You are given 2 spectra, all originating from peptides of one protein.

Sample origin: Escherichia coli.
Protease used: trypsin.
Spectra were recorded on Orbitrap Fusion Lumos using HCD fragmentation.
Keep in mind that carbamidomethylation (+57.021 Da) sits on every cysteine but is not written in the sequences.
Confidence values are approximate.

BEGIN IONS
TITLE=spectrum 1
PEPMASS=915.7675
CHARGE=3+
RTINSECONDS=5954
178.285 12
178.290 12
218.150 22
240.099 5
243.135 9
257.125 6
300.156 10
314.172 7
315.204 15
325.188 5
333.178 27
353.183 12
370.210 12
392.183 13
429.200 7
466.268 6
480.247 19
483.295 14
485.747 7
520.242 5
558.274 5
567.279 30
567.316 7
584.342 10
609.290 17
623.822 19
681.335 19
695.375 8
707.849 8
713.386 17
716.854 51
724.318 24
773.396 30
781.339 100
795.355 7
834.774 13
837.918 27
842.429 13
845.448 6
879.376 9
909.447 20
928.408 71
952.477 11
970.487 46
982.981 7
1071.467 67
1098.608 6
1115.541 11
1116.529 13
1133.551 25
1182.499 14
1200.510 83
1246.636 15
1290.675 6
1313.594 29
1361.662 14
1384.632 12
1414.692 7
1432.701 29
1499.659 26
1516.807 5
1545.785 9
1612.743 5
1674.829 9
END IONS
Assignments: 218.150 y(2), 240.099 b(2)-NH3, 243.135 internal LE, 257.125 b(2), 300.156 internal LDA, 314.172 internal ALE, 333.178 y(3), 353.183 b(3)-NH3, 370.210 b(3), 392.183 internal YLD, 429.200 internal DALE, 466.268 b(4)-NH3, 480.247 y(4), 483.295 b(4), 520.242 internal QYLD, 567.316 b(5)-NH3, 584.342 b(5), 609.290 y(5), 695.375 b(6)-H2O, 713.386 b(6), 724.318 y(6), 781.339 y(7), 842.429 b(7), 928.408 y(8), 952.477 b(8)-H2O, 970.487 b(8), 1071.467 y(9), 1115.541 b(9)-H2O, 1116.529 b(9)-NH3, 1133.551 b(9), 1182.499 y(10)-H2O, 1200.510 y(10), 1246.636 b(10), 1313.594 y(11), 1361.662 b(11), 1384.632 y(12), 1414.692 b(12)-H2O, 1432.701 b(12), 1499.659 y(13), 1545.785 b(13), 1612.743 y(14), 1674.829 b(14)
Best match: QQILTEEQYLDALEE[+14.0157]FGDEFDAK
Assignment confidence: 90%

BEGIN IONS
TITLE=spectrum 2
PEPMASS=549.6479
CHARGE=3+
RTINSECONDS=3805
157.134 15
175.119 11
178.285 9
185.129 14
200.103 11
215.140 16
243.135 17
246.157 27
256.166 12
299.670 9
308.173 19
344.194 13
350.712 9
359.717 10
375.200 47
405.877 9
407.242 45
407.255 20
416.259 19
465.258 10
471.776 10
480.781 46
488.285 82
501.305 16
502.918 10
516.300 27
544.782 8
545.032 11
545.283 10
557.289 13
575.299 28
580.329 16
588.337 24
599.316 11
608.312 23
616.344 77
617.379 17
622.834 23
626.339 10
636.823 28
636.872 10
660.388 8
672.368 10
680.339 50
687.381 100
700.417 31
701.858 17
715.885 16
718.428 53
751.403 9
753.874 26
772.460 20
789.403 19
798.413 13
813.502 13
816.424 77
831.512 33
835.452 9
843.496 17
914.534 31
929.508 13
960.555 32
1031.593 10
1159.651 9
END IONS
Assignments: 175.119 y(1), 200.103 internal AQ, 215.140 internal LT, 243.135 internal LE, 246.157 y(2), 299.670 y(5)-H2O²⁺, 308.173 b(3), 344.194 y(6)²⁺, 350.712 b(7)-H2O²⁺, 359.717 b(7)²⁺, 375.200 y(3), 407.242 b(4), 407.255 b(8)-H2O²⁺, 416.259 b(8)²⁺, 465.258 y(8)²⁺, 471.776 b(9)-H2O²⁺, 480.781 b(9)²⁺, 488.285 y(4), 516.300 b(10)²⁺, 580.329 b(11)²⁺, 599.316 y(5)-NH3, 616.344 y(5), 617.379 b(6), 636.872 b(12)²⁺, 687.381 y(6), 700.417 b(7)-H2O, 718.428 b(7), 798.413 y(7)-H2O, 813.502 b(8)-H2O, 816.424 y(7), 831.512 b(8), 929.508 y(8), 960.555 b(9), 1031.593 b(10), 1159.651 b(11)
Best match: AVHVPLTLEAQLEAR
Assignment confidence: 99%

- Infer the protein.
  DNA-directed RNA polymerase subunit beta' (rpoC, P0A8T8).

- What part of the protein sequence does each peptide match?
  QQILTEEQYLDALEEFGDEFDAK (157-179), AVHVPLTLEAQLEAR (467-481).

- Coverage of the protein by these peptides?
  38/1407 residues (3%).